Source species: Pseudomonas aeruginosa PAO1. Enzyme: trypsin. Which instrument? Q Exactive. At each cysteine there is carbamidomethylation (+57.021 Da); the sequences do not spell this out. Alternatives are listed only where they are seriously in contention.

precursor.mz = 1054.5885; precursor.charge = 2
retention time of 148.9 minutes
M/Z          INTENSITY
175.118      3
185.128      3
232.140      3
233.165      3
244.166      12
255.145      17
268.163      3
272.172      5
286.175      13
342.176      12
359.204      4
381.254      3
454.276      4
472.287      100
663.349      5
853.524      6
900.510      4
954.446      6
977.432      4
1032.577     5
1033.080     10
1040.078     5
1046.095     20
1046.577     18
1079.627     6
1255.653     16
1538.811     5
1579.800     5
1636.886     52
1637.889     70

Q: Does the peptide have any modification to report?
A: None.

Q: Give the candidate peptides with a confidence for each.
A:
- IATLLGQRPEELTVDLSPR (confidence 99%)

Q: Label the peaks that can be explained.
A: {"175.118": "y1", "185.128": "b2", "255.145": "y2-17", "268.163": "b3-18", "272.172": "y2", "286.175": "b3", "342.176": "y3-17", "359.204": "y3", "454.276": "y4-18", "472.287": "y4", "853.524": "b8", "900.510": "y8", "1079.627": "b10", "1255.653": "y11", "1579.800": "y14-17", "1636.886": "b15", "1637.889": "b15 M+1"}

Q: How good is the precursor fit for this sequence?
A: Calculated m/z 1054.5891 implies an error of -0.6 ppm.

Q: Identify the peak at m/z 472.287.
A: m/z 472.287 is assigned as y4, that is, the last 4 residues (LSPR), charge 1+.